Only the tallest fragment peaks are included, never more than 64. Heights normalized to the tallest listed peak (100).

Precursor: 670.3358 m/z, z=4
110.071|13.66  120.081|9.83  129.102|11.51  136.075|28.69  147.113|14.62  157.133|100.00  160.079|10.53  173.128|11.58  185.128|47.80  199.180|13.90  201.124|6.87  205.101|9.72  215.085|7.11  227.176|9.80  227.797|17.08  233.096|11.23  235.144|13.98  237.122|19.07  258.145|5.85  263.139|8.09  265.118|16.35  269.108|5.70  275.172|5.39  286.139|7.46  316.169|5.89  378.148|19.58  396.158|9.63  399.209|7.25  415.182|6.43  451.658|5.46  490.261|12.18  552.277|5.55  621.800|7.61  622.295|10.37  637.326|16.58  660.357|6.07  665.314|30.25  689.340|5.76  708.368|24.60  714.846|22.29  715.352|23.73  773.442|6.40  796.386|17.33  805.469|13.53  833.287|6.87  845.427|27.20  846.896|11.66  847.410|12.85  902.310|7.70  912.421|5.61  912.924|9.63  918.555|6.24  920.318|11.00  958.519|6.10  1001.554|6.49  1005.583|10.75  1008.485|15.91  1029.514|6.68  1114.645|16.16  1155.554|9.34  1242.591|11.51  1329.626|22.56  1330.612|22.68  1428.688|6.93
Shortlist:
* MHDYDGNSLLDGLELSIAITHVHK 0.90
Modified residues: none | Molecular formula: C117H184N32O38S | Calculated monoisotopic mass: 2677.3170 Da | Share of listed intensity explained: 15% | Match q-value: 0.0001 | Protein match: Multiple coagulation factor deficiency protein 2 homolog (Mcfd2, Q8K5B2) | Species: Mus musculus | Precursor neutral mass: 2677.314 Da | Order taken from the database: M1-H2, D3-N7, L9-L15, A18-H23
Assigned peaks: 136.075 immonium Y | 147.113 y1 | 110.071 immonium H | 805.469 y7 | 129.102 y1-18 | 920.318 b8 | 1005.583 y9 | 902.310 b8-18 | 833.287 b7 | 918.555 y8 | 269.108 b2 | 451.658 b8-18^2

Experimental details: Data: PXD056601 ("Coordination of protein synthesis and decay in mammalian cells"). The analysed material came from Mus musculus. Protein cleavage by trypsin. The instrument was Orbitrap Exploris 480, and the fragmentation method was HCD.